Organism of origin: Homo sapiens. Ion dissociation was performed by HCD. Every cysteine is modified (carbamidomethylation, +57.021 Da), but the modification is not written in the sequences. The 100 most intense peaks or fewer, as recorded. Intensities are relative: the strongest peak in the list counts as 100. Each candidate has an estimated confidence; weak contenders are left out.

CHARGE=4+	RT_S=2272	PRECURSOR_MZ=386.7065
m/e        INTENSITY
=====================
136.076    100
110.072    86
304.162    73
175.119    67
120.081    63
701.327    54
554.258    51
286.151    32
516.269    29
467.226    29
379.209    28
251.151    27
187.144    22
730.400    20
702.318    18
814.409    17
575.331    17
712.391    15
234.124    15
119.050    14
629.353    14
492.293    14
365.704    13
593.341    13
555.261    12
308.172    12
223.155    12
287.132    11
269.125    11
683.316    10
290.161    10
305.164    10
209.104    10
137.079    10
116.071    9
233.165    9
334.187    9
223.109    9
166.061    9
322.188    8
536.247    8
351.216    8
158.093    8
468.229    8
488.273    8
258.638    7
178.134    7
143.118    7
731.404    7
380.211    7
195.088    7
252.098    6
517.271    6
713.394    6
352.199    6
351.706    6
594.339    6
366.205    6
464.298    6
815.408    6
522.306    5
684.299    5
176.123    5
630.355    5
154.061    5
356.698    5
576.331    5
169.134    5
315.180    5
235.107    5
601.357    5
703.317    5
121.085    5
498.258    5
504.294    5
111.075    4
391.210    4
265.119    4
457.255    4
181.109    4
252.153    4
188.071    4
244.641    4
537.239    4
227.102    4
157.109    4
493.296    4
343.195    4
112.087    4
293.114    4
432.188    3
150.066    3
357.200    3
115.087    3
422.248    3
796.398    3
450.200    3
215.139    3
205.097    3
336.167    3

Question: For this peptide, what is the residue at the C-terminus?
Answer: Arginine (R).

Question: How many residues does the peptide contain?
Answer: 13 residues in total.

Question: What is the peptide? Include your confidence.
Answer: TLHGLAHIFSYER
Reliability: 99%

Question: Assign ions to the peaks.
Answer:
imm(H): 110.072
imm(H) isotope: 111.075
imm(R-NH3): 112.087
imm(F): 120.081
imm(F) isotope: 121.085
imm(Y): 136.076
imm(Y) isotope: 137.079
y1-H2O: 157.109
y1-NH3: 158.093
y1: 175.119
y1 isotope: 176.123
int AH-CO: 181.109
a2: 187.144
int HG: 195.088
int AH: 209.104
b2: 215.139
int LH-CO: 223.155
int FS: 235.107
int LH: 251.151
int LH isotope: 252.153
int YE-CO: 265.119
y2-H2O: 286.151
int YE: 293.114
y2: 304.162
y2 isotope: 305.164
int LHG: 308.172
int LAH: 322.188
b3-H2O: 334.187
b3: 352.199
b7-H2O++: 356.698
b7-H2O++ isotope: 357.200
b7++: 365.704
b7++ isotope: 366.205
int HGLA: 379.209
int HGLA isotope: 380.211
b4-H2O: 391.210
b8++: 422.248
y3-NH3: 450.200
y3: 467.226
y3 isotope: 468.229
b5-H2O: 504.294
b5: 522.306
y4-H2O: 536.247
y4: 554.258
y4 isotope: 555.261
b6-H2O: 575.331
b6-H2O isotope: 576.331
b6: 593.341
b6 isotope: 594.339
y5-H2O: 683.316
y5-NH3: 684.299
y5: 701.327
b7-H2O: 712.391
b7-H2O isotope: 713.394
b7: 730.400
b7 isotope: 731.404
y6-H2O: 796.398
y6: 814.409
y6 isotope: 815.408

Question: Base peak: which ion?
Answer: m/z 136.076 is due to imm(Y), that is, the immonium ion of tyrosine.

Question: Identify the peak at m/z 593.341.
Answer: The ion b6 gives the peak at m/z 593.341; it corresponds to the first 6 residues (TLHGLA), charge 1+.

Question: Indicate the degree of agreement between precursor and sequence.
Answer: The mass error is +1.7 ppm, as the calculated m/z is 386.7059.

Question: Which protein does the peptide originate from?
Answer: Acid-sensing ion channel 1 (ASIC1, P78348), residues 26 to 38.